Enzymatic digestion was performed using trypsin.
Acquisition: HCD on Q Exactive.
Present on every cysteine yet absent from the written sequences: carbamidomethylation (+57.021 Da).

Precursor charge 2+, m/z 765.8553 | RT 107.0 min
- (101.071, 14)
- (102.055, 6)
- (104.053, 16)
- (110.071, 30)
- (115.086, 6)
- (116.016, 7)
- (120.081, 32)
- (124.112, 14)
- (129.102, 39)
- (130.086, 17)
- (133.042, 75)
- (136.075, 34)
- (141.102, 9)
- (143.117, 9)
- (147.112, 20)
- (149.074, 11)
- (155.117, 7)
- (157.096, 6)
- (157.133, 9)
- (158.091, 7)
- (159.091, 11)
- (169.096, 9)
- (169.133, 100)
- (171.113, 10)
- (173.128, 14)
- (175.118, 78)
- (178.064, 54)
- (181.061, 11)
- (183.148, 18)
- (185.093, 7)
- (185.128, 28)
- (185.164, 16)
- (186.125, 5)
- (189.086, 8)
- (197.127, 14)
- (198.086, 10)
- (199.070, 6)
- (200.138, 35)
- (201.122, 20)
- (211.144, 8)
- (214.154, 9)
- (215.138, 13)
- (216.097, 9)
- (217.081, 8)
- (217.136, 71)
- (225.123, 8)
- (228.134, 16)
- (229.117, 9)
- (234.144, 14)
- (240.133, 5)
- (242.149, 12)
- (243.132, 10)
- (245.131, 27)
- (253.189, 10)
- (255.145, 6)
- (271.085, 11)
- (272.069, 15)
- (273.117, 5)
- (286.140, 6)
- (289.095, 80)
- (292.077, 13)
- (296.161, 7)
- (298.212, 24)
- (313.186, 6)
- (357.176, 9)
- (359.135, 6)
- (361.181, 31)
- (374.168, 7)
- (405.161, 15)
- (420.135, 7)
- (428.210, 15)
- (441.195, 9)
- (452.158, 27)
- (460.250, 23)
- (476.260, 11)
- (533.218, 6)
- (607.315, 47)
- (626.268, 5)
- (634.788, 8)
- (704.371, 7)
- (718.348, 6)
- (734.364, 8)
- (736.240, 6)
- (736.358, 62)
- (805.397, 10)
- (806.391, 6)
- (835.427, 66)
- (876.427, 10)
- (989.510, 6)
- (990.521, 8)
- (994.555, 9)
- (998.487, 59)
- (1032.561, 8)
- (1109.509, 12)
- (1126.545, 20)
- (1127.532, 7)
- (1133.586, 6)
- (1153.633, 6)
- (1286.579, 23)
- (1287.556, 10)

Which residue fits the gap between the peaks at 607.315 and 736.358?
A residue mass of 129.043, that of glutamate (E), matches the observed gap of 129.043.

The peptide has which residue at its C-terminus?
R = arginine.

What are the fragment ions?
mz,ion
175.118,y1 +R
361.181,y3 +AD
460.250,y4 +V
607.315,y5 +F
736.358,y6 +E
835.427,y7 +V
998.487,y8 +Y
1126.545,y9 +Q
1286.579,y10 +C
245.131,b2 +LM
405.161,b3 +C
533.218,b4 +Q
158.091,y1-NH3
273.117,y2-NH3
718.348,y6-H2O
634.788,y10-H2O++
217.136,a2
286.140,VAD internal
420.135,MCQ internal
452.158,CQY internal
101.071,imm. Q
102.055,imm. E
104.053,imm. M
120.081,imm. F
133.042,imm. C(cam)
136.075,imm. Y

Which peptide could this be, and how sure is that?
LMCQYVEFVADR (confidence 0.99)

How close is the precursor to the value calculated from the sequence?
Calculated m/z: 765.8576; error: -3.0 ppm.

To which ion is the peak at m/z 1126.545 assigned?
m/z: 1126.545 | Ion: y9 | Description: the last 9 residues (QYVEFVADR), charge 1+